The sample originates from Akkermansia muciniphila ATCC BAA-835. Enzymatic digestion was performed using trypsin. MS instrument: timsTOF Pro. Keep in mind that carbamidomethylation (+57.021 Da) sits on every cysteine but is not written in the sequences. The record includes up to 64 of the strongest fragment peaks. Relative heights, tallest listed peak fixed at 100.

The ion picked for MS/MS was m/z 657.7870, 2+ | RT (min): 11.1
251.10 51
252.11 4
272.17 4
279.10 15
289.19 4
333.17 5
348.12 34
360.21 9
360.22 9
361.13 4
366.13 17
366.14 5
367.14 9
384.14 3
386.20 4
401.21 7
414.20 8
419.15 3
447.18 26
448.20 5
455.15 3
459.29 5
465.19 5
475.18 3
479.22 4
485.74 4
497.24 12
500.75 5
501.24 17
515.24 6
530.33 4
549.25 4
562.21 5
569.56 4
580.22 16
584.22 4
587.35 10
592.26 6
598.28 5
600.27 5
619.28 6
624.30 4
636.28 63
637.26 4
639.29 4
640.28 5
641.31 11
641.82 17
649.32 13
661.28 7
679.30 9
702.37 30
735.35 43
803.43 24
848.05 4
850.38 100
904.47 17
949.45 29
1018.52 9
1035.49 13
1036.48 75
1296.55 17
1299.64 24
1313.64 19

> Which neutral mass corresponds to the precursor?
(m/z − 1.00728) × 2 = 1313.559 Da.

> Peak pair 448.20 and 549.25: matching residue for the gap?
Taking the difference yields 101.05, in agreement with threonine (T), residue mass 101.05.

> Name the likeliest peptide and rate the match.
DYSVDVSTDGEK
ID confidence: confident

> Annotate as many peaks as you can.
a2 (251.10); b2 (279.10); y3 (333.17); b3-H2O (348.12); b3 (366.13); b4-H2O (447.18); y4 (448.20); b4 (465.19); y5 (549.25); b5-H2O (562.21); b5 (580.22); y11++ (600.27); y6 (636.28); b6-H2O (661.28); b6 (679.30); y7 (735.35); y8 (850.38); y9 (949.45); y10 (1036.48)

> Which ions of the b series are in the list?
b2, b3, b4, b5 and b6.

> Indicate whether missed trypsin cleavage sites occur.
None were missed.

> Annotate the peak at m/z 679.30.
The peak at m/z 679.30 is the ion b6, which here means the first 6 residues (DYSVDV), charge 1+.